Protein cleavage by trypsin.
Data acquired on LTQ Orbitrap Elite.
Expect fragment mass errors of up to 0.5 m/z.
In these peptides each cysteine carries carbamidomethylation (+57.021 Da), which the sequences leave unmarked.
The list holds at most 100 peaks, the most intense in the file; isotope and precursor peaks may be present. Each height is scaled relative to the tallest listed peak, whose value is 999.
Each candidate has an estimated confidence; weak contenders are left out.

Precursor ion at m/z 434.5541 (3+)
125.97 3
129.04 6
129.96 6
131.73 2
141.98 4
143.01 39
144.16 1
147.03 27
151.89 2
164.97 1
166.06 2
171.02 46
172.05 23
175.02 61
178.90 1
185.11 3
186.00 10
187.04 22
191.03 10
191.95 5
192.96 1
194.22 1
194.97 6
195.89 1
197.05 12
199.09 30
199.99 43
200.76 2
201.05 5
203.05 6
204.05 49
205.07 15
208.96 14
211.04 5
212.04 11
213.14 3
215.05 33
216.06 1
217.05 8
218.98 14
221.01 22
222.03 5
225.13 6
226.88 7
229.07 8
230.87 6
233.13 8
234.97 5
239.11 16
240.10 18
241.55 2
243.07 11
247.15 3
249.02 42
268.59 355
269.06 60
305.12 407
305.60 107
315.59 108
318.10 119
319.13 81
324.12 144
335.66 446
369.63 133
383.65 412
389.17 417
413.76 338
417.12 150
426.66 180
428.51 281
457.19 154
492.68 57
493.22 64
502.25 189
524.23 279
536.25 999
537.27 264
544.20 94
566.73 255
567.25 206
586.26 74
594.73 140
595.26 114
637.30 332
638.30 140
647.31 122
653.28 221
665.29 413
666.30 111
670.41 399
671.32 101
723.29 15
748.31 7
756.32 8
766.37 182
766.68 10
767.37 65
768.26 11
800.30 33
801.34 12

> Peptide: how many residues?
Residues: 12.

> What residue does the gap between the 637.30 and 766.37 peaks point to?
Gap: 129.07 | Match: glutamate (E) | Residue mass: 129.04

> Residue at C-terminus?
Residue: lysine (K).

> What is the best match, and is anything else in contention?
{"ITHEGVEFANGK": 0.99}

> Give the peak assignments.
y1 (147.03) | y2 (204.05) | b2 (215.05) | y5++ (268.59) | y3 (318.10) | a3 or y6-H2O++ (324.12) | b7++ (383.65) | y4 (389.17) | parent-H2O+++ (428.51) | b8++ (457.19) | b9++ (493.22) | y5 (536.25) | y5 13C (537.27) | y10++ (544.20) | y11++ (594.73) | b6 (637.30) | b6 13C (638.30) | y6-H2O (647.31) | y6 (665.29) | y6 13C (666.30) | b7 (766.37)

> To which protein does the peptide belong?
Pyridine nucleotide-disulfide oxidoreductase (BAE27_04935, A0A1E7YP95), residues 256 to 267; number of other genes with the same peptide: 2.

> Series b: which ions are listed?
b2, b6, b7, b8 and b9.

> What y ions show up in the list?
y1, y2, y3, y4, y5, y6, y10 and y11.